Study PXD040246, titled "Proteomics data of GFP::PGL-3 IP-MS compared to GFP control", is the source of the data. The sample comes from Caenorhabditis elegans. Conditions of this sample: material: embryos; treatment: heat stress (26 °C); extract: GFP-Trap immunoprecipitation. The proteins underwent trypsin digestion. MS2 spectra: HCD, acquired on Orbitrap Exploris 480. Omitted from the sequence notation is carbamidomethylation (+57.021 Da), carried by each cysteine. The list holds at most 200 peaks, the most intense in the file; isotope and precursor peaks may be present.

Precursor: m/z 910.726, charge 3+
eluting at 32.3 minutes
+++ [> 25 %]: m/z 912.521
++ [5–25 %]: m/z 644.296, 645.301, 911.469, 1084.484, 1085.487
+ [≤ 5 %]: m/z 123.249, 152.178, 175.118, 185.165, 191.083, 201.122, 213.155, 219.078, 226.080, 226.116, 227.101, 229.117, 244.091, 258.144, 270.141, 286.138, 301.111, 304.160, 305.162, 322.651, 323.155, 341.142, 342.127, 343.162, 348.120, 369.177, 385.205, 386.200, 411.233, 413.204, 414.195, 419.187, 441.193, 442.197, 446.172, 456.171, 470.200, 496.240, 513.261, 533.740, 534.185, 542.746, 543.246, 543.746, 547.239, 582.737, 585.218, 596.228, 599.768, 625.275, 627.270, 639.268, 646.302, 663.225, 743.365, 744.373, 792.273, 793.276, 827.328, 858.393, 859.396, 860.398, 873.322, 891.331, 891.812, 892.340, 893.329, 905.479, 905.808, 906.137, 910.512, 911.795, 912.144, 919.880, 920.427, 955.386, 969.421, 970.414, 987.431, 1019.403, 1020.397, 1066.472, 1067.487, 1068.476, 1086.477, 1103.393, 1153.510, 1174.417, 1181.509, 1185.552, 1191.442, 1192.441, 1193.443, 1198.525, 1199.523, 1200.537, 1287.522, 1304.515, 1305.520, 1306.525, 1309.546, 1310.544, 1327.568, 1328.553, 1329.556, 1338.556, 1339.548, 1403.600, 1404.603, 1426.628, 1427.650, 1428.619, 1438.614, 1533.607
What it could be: {"M[+15.9949]AEGEEEVQDGIVENPEDVPQDER": "confident, 99%"}
Intensity explained: 44% | Protein match: Tetratricopeptide SHNi-TPR domain-containing protein (nasp-2, O17687) | Protein positions: 210-233 | Residues whose order the peaks leave open: M1-A2, G4-E5, D10-G11
Annotated peaks: 175.118 (y1); 191.083 (a2); 219.078 (b2); 286.138 (DGI internal); 301.111 (QDG internal); 304.160 (y2); 305.162 (y2 isotope); 322.651 (y5++); 323.155 (y5++ isotope); 341.142 (b4-CH4SO); 342.127 (PED internal); 343.162 (VQD internal); 348.120 (b3); 385.205 (DGIV internal); 414.195 (QDGI internal); 419.187 (y3); 441.193 (PEDV internal); 442.197 (PEDV internal isotope); 456.171 (NPED internal); 533.740 (y9-H2O++); 534.185 (b5); 542.746 (y9++); 543.246 (y9++ isotope); 543.746 (y9++ 2nd isotope); 547.239 (y4); 599.768 (y10++); 627.270 (y5-NH3); 644.296 (y5); 645.301 (y5 isotope); 646.302 (y5 2nd isotope); 663.225 (b6); 743.365 (y6); 744.373 (y6 isotope); 792.273 (b7); 793.276 (b7 isotope); 858.393 (y7); 859.396 (y7 isotope); 860.398 (y7 2nd isotope); 873.322 (b8-H2O); 891.331 (b8); 892.340 (b8 isotope); 969.421 (y8-H2O); 987.431 (y8); 1019.403 (b9); 1066.472 (y9-H2O); 1084.484 (y9); 1085.487 (y9 isotope); 1174.417 (b11-NH3); 1181.509 (y10-NH3); 1191.442 (b11); 1192.441 (b11 isotope); 1193.443 (b11 2nd isotope); 1198.525 (y10); 1199.523 (y10 isotope); 1304.515 (b12); 1305.520 (b12 isotope); 1306.525 (b12 2nd isotope); 1309.546 (y11-H2O); 1310.544 (y11-NH3); 1327.568 (y11); 1403.600 (b13); 1404.603 (b13 isotope); 1426.628 (y12)